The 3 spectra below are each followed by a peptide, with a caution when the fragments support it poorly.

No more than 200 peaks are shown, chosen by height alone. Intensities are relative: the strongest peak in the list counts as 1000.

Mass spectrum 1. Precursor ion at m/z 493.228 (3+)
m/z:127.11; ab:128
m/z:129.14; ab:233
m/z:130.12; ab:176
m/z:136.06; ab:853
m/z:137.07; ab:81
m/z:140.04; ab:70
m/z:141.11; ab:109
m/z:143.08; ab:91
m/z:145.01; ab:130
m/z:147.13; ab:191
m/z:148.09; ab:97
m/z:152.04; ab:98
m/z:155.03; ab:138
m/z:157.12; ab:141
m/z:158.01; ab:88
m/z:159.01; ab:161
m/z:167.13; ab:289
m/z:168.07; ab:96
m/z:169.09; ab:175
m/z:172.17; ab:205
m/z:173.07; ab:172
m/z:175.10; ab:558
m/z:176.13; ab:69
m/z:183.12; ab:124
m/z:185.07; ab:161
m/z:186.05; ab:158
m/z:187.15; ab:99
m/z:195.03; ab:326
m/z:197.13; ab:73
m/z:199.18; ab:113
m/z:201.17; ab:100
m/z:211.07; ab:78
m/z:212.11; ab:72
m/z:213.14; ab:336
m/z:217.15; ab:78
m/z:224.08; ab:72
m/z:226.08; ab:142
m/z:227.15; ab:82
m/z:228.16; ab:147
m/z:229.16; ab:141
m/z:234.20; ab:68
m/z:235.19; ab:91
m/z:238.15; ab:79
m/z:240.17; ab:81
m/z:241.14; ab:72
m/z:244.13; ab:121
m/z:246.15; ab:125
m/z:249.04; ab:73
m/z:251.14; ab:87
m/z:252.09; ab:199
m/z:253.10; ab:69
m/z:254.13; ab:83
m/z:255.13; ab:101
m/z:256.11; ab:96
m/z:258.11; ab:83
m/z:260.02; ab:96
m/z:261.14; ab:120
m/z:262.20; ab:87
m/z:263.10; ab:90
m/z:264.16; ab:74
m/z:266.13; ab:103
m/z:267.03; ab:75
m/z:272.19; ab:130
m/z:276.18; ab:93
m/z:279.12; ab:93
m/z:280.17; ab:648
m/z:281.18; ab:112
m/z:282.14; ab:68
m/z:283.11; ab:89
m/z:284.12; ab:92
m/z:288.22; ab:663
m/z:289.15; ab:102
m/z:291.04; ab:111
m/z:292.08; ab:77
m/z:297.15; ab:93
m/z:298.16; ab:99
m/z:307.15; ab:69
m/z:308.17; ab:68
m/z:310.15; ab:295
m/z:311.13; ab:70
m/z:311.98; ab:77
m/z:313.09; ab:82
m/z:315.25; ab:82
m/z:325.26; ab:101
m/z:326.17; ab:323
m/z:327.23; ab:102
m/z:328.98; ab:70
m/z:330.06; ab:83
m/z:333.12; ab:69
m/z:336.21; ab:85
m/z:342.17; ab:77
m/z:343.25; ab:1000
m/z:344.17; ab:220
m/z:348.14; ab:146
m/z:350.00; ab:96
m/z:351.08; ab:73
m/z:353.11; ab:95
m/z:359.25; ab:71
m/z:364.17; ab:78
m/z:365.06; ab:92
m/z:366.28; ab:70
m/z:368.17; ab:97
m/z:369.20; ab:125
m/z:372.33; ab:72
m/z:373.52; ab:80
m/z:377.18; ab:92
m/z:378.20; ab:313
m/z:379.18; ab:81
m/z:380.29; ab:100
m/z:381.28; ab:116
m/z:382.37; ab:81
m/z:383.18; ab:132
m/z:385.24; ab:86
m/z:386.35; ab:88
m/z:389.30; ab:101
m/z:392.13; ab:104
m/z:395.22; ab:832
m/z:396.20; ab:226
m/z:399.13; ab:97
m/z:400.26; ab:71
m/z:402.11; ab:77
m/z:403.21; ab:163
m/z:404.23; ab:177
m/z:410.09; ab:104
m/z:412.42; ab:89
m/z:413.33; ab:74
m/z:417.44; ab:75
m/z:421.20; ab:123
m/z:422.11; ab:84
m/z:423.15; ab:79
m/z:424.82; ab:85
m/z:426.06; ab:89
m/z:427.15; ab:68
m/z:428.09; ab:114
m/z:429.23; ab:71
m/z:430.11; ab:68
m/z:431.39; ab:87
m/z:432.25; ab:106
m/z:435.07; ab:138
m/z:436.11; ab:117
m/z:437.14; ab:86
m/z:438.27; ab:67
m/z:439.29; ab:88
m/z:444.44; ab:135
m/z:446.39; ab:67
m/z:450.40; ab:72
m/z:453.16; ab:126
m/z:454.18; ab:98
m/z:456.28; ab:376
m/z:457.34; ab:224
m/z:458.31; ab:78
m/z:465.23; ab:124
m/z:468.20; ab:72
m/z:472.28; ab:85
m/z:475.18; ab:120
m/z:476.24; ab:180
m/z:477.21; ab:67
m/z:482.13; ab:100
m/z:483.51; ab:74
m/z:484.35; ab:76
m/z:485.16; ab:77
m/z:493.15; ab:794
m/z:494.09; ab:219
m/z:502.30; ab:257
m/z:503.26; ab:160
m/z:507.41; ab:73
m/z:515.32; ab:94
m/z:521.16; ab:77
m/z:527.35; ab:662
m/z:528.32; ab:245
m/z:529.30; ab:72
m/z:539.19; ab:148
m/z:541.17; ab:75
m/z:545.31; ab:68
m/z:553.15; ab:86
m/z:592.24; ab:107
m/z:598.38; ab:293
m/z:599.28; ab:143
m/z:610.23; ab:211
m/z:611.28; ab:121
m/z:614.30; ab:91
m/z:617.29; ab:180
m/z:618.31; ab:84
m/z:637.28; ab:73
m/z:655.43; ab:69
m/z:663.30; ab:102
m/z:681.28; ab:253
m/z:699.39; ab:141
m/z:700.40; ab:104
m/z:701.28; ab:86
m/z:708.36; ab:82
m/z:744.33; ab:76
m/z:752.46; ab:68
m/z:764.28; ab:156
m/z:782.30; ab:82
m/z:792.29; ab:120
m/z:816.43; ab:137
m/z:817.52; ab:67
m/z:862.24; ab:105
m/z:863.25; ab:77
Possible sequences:
- GPGS(+79.97)EEAATAALPAR (0.90)
- GPGSEEAAT(+79.97)AALPAR (0.05)
Protein's organism: Mus musculus
Order taken from the database: G1-P2, G3-E6
Annotated peaks for the first candidate: 127.11 (a2); 155.03 (b2); 175.10 (y1); 246.15 (y2); 326.17 (y3-NH3); 343.25 (y3); 456.28 (y4); 527.35 (y5); 528.32 (y5 iso1); 539.19 (b6-H3PO4); 598.38 (y6); 599.28 (y6 iso1); 637.28 (b6); 699.39 (y7)

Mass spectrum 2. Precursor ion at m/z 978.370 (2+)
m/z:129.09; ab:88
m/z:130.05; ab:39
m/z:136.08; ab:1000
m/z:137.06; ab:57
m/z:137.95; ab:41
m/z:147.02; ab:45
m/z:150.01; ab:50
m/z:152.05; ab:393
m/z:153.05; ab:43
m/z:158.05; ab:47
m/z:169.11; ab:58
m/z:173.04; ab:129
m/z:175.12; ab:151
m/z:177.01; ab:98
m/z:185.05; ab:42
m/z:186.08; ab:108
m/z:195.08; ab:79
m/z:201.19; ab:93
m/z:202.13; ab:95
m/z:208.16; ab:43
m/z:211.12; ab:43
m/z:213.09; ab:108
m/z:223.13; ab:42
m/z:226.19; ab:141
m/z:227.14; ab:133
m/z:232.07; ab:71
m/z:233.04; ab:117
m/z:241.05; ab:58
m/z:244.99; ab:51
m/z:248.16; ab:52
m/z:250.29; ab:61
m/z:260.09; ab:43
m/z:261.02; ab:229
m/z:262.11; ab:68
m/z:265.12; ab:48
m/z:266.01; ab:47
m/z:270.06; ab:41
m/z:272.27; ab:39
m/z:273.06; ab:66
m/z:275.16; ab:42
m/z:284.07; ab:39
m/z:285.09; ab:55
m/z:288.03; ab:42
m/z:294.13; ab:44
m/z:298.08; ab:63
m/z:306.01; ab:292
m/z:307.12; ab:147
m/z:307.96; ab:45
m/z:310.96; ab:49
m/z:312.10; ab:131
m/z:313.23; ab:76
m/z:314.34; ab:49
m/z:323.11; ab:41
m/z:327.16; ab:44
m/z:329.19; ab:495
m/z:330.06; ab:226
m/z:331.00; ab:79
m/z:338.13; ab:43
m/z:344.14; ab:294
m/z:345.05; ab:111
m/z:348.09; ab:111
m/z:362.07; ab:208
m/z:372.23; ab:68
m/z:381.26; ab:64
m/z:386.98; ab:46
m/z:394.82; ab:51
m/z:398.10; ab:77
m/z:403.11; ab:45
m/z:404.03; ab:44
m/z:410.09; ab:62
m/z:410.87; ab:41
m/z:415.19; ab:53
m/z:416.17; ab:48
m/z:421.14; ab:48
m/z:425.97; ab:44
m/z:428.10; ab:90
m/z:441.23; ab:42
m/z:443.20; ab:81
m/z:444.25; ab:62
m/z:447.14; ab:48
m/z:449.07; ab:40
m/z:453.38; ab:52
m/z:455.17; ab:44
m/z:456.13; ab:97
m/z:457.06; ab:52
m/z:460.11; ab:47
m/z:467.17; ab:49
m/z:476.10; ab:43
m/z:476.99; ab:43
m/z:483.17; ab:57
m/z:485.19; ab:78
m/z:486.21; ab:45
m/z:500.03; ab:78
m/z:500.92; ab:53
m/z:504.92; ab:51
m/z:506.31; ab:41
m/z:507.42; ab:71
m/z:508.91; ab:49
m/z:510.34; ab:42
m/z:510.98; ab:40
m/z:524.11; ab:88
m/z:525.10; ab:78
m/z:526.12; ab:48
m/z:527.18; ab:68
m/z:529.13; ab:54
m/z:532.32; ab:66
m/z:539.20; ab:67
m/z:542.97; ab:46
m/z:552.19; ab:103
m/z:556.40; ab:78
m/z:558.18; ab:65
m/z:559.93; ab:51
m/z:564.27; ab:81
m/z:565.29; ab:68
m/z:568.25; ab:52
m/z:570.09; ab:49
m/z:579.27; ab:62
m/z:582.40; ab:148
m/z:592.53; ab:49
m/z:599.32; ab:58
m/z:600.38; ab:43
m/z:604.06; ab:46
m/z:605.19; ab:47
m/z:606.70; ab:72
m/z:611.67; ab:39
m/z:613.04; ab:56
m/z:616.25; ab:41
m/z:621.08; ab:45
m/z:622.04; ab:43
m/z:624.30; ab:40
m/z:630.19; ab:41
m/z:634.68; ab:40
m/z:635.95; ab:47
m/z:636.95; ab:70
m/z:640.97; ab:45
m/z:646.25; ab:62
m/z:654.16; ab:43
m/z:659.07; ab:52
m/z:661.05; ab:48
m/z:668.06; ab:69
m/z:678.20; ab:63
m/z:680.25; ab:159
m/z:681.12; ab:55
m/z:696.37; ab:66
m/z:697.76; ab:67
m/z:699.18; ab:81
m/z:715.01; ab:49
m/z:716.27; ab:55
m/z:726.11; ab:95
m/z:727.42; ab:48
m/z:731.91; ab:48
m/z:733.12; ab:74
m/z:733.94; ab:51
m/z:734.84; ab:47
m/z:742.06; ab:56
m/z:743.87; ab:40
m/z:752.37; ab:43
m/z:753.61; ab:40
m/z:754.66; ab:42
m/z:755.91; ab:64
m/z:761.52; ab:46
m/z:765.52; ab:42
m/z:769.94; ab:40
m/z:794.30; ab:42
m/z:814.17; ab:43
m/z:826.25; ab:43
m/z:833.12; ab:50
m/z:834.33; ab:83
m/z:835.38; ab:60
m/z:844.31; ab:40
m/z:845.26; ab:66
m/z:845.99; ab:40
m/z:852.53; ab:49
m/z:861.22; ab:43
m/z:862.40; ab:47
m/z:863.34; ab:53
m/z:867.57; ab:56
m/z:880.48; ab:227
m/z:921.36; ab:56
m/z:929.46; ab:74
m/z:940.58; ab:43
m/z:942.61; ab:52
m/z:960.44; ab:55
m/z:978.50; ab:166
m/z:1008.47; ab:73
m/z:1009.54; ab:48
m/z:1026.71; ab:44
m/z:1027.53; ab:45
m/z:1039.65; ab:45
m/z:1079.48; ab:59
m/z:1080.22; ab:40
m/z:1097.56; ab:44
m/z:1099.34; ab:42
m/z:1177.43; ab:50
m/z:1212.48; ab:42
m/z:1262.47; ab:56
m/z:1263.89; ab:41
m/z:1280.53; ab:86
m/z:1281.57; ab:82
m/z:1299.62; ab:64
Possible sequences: unassigned

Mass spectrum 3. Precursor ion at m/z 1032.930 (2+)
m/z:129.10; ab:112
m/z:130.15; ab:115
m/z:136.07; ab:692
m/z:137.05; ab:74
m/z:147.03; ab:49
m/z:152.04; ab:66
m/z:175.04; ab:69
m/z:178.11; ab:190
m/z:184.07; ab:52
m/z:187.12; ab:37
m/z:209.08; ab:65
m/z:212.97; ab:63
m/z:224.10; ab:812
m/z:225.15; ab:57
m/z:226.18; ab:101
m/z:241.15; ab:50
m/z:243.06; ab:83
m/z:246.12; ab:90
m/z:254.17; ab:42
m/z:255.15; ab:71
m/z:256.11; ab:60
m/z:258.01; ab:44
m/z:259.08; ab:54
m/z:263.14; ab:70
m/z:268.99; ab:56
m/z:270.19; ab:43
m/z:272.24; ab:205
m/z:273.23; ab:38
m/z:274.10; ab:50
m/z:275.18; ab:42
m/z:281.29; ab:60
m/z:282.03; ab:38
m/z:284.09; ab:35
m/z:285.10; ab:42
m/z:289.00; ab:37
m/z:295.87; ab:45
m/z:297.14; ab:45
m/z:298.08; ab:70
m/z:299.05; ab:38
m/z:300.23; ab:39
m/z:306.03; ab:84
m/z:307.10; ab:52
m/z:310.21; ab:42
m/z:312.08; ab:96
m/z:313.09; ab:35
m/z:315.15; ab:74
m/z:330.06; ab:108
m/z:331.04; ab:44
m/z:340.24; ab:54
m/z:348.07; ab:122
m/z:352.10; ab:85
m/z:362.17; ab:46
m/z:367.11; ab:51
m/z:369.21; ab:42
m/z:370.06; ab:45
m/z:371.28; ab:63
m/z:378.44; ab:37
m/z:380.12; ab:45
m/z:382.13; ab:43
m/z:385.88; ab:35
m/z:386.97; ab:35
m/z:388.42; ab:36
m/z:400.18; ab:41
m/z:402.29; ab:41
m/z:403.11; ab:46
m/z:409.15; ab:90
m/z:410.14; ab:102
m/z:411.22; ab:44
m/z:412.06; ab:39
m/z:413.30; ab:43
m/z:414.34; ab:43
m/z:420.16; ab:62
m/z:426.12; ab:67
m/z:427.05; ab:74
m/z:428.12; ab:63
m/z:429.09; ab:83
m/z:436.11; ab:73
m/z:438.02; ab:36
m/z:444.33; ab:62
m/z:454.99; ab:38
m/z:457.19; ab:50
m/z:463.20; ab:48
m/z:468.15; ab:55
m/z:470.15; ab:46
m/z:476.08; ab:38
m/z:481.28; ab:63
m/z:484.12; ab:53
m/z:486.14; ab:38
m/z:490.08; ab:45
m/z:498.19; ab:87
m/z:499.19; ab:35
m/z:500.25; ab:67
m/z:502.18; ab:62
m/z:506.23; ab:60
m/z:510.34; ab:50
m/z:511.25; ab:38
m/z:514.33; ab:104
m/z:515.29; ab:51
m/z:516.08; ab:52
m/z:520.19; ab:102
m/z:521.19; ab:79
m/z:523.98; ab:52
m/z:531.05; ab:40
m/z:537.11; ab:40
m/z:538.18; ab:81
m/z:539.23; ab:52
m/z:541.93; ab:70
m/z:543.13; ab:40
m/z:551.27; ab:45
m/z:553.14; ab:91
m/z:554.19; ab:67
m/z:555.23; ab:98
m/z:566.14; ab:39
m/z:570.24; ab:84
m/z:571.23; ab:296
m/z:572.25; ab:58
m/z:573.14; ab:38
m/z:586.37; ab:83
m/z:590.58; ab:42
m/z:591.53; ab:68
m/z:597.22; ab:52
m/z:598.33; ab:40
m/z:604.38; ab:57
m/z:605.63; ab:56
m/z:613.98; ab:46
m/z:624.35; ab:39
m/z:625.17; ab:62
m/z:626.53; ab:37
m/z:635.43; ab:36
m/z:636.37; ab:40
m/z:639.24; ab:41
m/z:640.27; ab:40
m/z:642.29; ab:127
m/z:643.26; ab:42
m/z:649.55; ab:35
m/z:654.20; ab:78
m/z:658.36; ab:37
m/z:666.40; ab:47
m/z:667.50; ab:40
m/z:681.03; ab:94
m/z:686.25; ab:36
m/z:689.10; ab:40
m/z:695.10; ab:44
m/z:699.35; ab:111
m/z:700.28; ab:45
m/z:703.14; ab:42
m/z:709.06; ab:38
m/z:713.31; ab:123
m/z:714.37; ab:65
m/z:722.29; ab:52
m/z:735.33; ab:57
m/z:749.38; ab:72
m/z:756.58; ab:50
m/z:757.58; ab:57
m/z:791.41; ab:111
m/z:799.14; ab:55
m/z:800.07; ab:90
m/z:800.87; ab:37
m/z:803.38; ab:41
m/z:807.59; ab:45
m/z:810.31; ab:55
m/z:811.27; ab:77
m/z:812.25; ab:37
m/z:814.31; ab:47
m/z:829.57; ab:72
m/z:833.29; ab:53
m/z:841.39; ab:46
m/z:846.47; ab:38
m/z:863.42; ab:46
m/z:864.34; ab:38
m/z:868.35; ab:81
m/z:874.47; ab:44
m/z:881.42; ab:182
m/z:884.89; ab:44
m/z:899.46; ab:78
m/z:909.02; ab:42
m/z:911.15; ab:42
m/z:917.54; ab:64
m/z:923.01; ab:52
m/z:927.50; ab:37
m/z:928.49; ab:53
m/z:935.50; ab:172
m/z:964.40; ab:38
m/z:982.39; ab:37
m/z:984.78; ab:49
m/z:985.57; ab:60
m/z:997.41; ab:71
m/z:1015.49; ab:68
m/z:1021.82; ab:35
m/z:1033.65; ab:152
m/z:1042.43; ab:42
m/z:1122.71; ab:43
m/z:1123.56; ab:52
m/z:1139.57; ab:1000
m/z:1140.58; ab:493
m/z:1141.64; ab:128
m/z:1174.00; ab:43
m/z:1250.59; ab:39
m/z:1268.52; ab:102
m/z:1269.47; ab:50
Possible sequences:
- S(+79.97)WGSGGGQEPGGSQAAGGGQPR (0.75)
- SWGS(+79.97)GGGQEPGGSQAAGGGQPR (0.20)
Protein's organism: Mus musculus
Annotated peaks for the first candidate: 175.04 (y1); 272.24 (y2); 498.19 (b4); 499.19 (b4 iso1); 514.33 (y5); 537.11 (b5-H2O); 553.14 (y6-H2O); 555.23 (b5); 570.24 (y13++); 571.23 (y6 or b7-H3PO4); 642.29 (y7); 643.26 (y7 iso1); 699.35 (b8-H3PO4); 700.28 (b8-H3PO4 iso1); 713.31 (y8); 714.37 (y8 iso1); 841.39 (y9); 928.49 (y10); 982.39 (b11-H3PO4); 985.57 (y11); 1139.57 (y13); 1140.58 (y13 iso1); 1268.52 (y14); 1269.47 (y14 iso1)

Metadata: The sample originates from Mus musculus. Instrument used: Orbitrap Fusion Lumos. Fragment tolerance: 0.5 m/z.